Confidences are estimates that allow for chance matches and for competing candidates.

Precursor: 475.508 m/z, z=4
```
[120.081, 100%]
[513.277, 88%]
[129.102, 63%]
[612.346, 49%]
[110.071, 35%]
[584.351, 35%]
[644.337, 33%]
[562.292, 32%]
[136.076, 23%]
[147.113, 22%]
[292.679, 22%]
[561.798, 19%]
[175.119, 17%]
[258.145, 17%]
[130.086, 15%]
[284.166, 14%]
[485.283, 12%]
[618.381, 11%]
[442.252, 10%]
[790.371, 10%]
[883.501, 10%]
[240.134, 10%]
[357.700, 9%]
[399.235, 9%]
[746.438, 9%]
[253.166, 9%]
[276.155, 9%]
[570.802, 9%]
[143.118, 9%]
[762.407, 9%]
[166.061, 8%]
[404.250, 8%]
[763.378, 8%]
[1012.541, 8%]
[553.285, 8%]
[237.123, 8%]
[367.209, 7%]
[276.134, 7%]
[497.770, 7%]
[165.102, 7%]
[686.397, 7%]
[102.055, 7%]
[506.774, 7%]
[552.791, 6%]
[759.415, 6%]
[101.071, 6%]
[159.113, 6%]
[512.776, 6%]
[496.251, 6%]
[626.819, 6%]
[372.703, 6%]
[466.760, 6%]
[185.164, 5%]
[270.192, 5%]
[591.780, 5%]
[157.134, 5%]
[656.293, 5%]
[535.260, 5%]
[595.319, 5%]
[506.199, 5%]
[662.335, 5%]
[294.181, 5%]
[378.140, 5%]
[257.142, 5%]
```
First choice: LRENVFQEHQTLKEK (confident)
Modifications: none
Formula: C83H135N25O26
Backbone bonds with an ion: 12 of 14
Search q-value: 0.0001
Taxon: Homo sapiens
Residues whose order the peaks leave open: L1-R2, T11-L12
Assigned peaks:
```
[120.081, 100%] Imm-F
[513.277, 88%] b4
[129.102, 63%] y1-H2O
[612.346, 49%] b5
[110.071, 35%] Imm-H
[584.351, 35%] a5
[644.337, 33%] y10^2+
[562.292, 32%] y9-NH3^2+
[136.076, 23%] ?
[147.113, 22%] y1
[292.679, 22%] ?
[561.798, 19%] y9-H2O^2+
[175.119, 17%] ?
[258.145, 17%] y2-H2O
[130.086, 15%] y1-NH3
[284.166, 14%] ?
[485.283, 12%] a4
[618.381, 11%] y5
[442.252, 10%] y7^2+
[790.371, 10%] ?
[883.501, 10%] y7
[240.134, 10%] ?
[357.700, 9%] ?
[399.235, 9%] b3
[746.438, 9%] y6
[253.166, 9%] b2-NH3
[276.155, 9%] y2
[570.802, 9%] y9^2+
[143.118, 9%] ?
[762.407, 9%] ?
[166.061, 8%] ?
[404.250, 8%] y3
[763.378, 8%] ?
[1012.541, 8%] y8
[553.285, 8%] ?
[237.123, 8%] ?
[367.209, 7%] ?
[276.134, 7%] int(FQ)
[497.770, 7%] y8-H2O^2+
[165.102, 7%] ?
[686.397, 7%] ?
[102.055, 7%] Imm-E
[506.774, 7%] y8^2+
[552.791, 6%] ?
[759.415, 6%] b6
[101.071, 6%] Imm-Q
[159.113, 6%] ?
[512.776, 6%] ?
[496.251, 6%] b4-NH3
[626.819, 6%] ?
[372.703, 6%] ?
[466.760, 6%] ?
[185.164, 5%] ?
[270.192, 5%] b2
[591.780, 5%] ?
[157.134, 5%] ?
[656.293, 5%] ?
[535.260, 5%] ?
[595.319, 5%] b5-NH3
[506.199, 5%] ?
[662.335, 5%] ?
[294.181, 5%] ?
[378.140, 5%] ?
[257.142, 5%] b4^2+
```

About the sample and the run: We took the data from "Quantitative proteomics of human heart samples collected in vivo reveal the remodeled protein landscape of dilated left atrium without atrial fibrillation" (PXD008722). The biological source of the sample is Homo sapiens. Sample conditions: material: right atrium biopsy; clinical group: mitral valve regurgitation; fraction: 8. The proteins were cleaved with trypsin. Which instrument and fragmentation? Q Exactive and HCD.